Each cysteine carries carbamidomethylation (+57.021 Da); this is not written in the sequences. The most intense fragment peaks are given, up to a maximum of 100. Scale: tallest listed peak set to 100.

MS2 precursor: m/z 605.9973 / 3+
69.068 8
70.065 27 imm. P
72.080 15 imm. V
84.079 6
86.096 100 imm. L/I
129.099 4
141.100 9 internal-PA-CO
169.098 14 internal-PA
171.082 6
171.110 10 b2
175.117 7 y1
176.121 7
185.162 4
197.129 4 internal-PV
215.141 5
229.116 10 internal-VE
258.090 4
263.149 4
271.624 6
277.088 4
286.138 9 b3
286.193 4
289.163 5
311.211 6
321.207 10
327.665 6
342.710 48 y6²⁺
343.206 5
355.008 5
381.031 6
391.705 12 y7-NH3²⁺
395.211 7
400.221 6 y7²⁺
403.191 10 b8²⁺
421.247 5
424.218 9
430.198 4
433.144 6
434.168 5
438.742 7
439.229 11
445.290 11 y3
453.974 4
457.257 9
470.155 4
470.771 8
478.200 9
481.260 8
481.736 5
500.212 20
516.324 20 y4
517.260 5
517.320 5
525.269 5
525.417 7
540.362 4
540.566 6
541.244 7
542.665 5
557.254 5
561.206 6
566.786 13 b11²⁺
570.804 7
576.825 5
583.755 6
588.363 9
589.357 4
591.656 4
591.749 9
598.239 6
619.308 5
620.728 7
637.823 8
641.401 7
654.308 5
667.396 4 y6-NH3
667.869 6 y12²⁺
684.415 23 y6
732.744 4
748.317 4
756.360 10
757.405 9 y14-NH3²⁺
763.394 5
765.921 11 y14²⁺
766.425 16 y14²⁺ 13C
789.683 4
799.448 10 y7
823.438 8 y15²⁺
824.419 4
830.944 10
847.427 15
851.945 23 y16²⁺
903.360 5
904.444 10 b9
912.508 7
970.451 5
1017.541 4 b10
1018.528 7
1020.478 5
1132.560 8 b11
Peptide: IGDPVEHGVIDPAAVK[Carbamyl]R, 0.90
PTMs: carbamylation on K16
Chemical formula: C79H130N24O25
Theoretical neutral mass: 1814.9639 Da
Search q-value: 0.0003
Observed mass: 1814.970 Da
Stretches of unproven order: P4-V5, E6-G8, P12-A13, V15-K16

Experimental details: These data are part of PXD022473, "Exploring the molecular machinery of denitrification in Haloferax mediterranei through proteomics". The biological material was derived from Haloferax mediterranei ATCC 33500. Sample details: strain: R-4 (ATCC 33500); material: membrane fraction (detergent micelles); genotype: wild type; treatment: anaerobic with 50 mM nitrate (denitrifying); time: 6 days anaerobic incubation; medium: 20% salt water with 0.5% yeast extract; extract: Triton X-100 solubilised membrane proteins; method: reversed-phase peptide LC, positive ESI QTOF, Auto MS/MS. Peptides were generated by digestion with trypsin. Fragmentation method: CID.